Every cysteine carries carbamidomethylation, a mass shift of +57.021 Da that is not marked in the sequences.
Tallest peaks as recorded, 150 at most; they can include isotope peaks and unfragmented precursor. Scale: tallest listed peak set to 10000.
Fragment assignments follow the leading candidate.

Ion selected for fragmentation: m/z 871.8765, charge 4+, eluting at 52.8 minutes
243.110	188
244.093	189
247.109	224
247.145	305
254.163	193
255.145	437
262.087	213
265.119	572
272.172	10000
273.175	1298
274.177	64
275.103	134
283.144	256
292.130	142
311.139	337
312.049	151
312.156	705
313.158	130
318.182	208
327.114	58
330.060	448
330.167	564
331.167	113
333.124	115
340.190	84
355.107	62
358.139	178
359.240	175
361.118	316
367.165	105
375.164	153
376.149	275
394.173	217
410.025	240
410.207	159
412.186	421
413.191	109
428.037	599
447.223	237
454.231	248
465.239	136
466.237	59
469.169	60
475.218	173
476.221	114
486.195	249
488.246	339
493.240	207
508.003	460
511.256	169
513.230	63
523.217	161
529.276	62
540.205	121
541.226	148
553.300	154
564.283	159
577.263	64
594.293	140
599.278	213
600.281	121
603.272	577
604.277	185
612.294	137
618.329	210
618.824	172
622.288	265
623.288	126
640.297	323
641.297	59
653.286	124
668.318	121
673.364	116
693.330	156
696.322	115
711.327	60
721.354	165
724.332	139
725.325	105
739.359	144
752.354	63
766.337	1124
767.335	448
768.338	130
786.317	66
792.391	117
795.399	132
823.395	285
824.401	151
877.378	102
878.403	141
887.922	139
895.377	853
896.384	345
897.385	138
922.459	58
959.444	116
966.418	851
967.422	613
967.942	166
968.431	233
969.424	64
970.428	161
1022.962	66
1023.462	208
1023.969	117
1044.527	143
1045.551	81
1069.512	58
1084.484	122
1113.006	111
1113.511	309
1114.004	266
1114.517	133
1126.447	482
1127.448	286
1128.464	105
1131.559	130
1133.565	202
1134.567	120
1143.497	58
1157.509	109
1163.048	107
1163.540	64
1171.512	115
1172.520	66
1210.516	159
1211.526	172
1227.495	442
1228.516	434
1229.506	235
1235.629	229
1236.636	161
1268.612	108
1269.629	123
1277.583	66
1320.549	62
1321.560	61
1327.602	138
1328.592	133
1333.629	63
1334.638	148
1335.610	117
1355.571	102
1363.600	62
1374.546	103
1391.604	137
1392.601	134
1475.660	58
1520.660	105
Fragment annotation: 247.109 internal TY-H2O, 247.145 internal FV, 254.163 y2-H2O, 255.145 y2-NH3, 262.087 internal M[Oxidation]N, 265.119 internal TY, 272.172 y2, 273.175 y2 isotope, 274.177 y2 2nd isotope, 283.144 internal YF-CO, 292.130 internal YQ, 311.139 internal YF, 312.156 b3-H2O, 313.158 b3-H2O isotope, 318.182 internal FVA, 330.167 b3, 331.167 b3 isotope, 333.124 internal TCA, 361.118 internal CAE, 394.173 internal TYF-H2O, 410.207 internal YFV, 412.186 internal TYF, 413.191 internal TYF isotope, 475.218 b4-H2O, 476.221 b4-H2O isotope, 488.246 y4, 511.256 internal TYFV, 541.226 internal ETYF, 603.272 y5, 604.277 y5 isotope, 622.288 b5-H2O, 623.288 b5-H2O isotope, 640.297 b5, 641.297 b5 isotope, 721.354 b6-H2O, 739.359 b6, 766.337 y6, 767.335 y6 isotope, 768.338 y6 2nd isotope, 792.391 b7-H2O, 877.378 y7-H2O, 895.377 y7, 896.384 y7 isotope, 897.385 y7 2nd isotope, 966.418 y8, 967.422 y8 isotope, 968.431 y8 2nd isotope, 1126.447 y9, 1127.448 y9 isotope, 1171.512 b21-NH3²⁺, 1227.495 y10, 1268.612 b11
Interpretation: VETYFVALDETGHVM[Oxidation]NSGYQTCAEYDTDPR
Conf.: 90%
Molecular formula: C149H218N38O55S2; Error: -2.9 ppm; Backbone bonds with an ion: 12 of 29; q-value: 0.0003; Neutral mass: 3483.477 Da

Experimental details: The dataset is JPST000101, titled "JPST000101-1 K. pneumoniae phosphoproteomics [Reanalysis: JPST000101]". Origin (species): Klebsiella pneumoniae. Sample conditions: extract: phosphopeptide enrichment. The digestion used trypsin. The mass spectrometer was TripleTOF 5600.